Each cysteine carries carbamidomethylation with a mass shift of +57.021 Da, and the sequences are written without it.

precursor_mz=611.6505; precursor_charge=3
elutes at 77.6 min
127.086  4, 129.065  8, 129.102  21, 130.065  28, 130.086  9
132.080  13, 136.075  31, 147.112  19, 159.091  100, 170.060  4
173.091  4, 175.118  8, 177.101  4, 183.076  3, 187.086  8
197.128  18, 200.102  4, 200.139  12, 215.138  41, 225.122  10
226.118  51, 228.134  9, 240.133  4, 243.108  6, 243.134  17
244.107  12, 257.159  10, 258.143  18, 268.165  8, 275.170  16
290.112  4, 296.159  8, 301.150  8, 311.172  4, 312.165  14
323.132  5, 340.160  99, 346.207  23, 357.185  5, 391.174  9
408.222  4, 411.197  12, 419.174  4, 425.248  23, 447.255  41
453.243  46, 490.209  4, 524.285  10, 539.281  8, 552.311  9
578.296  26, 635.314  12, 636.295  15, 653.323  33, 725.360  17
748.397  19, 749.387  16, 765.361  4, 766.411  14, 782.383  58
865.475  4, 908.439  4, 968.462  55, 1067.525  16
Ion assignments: y1+ +K 147.112 | y2+ +Q 275.170 | y3+ +A 346.207 | y4+ +T 447.255 | y5+ +M 578.296 | y6+ +F 725.360 | y7+ +G 782.383 | y8+ +W 968.462 | y9+ +V 1067.525 | b2+ +EL 243.134 | b5+ +APQ 539.281 | b6+ +N 653.323 | b7+ +I 766.411 | b8+ +V 865.475 | y1-H2O+ 129.102 | y1-NH3+ 130.086 | y2-H2O+ 257.159 | y2-NH3+ 258.143 | y7-NH3+ 765.361 | b2-H2O+ 225.122 | b3-H2O+ 296.159 | b6-H2O+ 635.314 | b6-NH3+ 636.295 | b7-H2O+ 748.397 | b7-NH3+ 749.387 | a2+ 215.138 | internal TA 173.091 | internal AQ 200.102 | internal NI-CO 200.139 | internal PQ 226.118 | internal NI 228.134 | internal QN 243.108 | internal WG 244.107 | internal TAQ 301.150 | internal PQN 340.160 | internal WGF 391.174 | internal APQN 411.197 | internal PQNI 453.243 | internal PQNIV 552.311 | immonium W 159.091
Call: ELAPQNIVWGFMTAQK
Confidence in the match: confident, 99%
Modified residues: none | Calculated monoisotopic mass: 1831.9291 Da | Precursor mass error: +0.3 ppm | Protein match: Methyltransferase domain-containing protein (PTTT1_LOCUS10977, A0A8J9S2A7) | Protein positions: 264-279 | Neutral mass: 1831.930 Da | Stretches of unproven order: E1-L2, A3-Q5

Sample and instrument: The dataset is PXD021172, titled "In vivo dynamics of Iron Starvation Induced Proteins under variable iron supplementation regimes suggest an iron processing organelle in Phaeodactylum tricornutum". The sample under study is from Phaeodactylum tricornutum. Conditions of this sample: material: cells. Digestion: trypsin. The peptides were measured on Q Exactive Plus.